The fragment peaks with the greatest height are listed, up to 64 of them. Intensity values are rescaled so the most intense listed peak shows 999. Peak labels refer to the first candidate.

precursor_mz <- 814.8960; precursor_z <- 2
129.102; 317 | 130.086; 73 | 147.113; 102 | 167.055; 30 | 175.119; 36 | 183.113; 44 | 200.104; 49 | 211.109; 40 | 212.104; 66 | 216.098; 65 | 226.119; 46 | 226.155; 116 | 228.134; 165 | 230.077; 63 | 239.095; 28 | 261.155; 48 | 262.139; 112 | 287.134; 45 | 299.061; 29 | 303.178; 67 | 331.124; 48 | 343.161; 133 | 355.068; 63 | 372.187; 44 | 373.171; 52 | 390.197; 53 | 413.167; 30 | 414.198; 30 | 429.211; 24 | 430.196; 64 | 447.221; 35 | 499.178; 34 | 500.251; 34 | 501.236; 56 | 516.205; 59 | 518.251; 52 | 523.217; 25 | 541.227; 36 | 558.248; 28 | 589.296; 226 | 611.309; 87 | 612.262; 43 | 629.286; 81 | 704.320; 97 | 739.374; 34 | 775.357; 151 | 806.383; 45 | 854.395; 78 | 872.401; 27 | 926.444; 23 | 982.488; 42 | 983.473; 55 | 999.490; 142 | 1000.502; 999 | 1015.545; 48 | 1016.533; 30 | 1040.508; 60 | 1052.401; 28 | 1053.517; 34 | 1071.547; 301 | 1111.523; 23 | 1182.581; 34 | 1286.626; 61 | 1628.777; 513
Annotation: 147.113 = y1, 262.139 = y2, 390.197 = y3, 518.251 = y4, 589.296 = y5, 704.320 = y6, 775.357 = y7, 1000.502 = y9, 1071.547 = y10, 1286.626 = y12, 228.134 = b2, 343.161 = b3, 430.196 = b4, 558.248 = b5, 629.286 = b6, 1040.508 = b10, 1111.523 = b11, 129.102 = y1-18, 130.086 = y1-17, 372.187 = y3-18, 373.171 = y3-17, 501.236 = y4-17, 982.488 = y9-18, 983.473 = y9-17, 1053.517 = y10-18, 1182.581 = y11-17, 211.109 = b2-17, 413.167 = b4-17, 541.227 = b5-17, 612.262 = b6-17, 806.383 = precursor-17^2, 1628.777 = precursor, 200.104 = QA internal, 216.098 = SQ internal, 226.155 = PK internal, 230.077 = ND internal, 287.134 = SQA internal, 331.124 = DSQ internal, 611.309 = PKADAQ internal
Assignment: LNDSQAPKADAQQN[Deamidated]K
Assignment confidence: 80%
Other candidates: LNDSQAPKADAQQ[Deamidated]NK, probability 20%
Source protein: Immunoglobulin G-binding protein A (spa, P38507)
Protein's organism: Staphylococcus aureus
Precursor neutral mass: 1627.777 Da

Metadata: The sample was taken from Saccharomyces cerevisiae. Sample details: material: cell lysate; extract: GFP-Trap immunoprecipitate. Protease used: trypsin. The mass spectrometer was Q Exactive HF. The software merged each recognised isotope cluster into one peak at charge 1.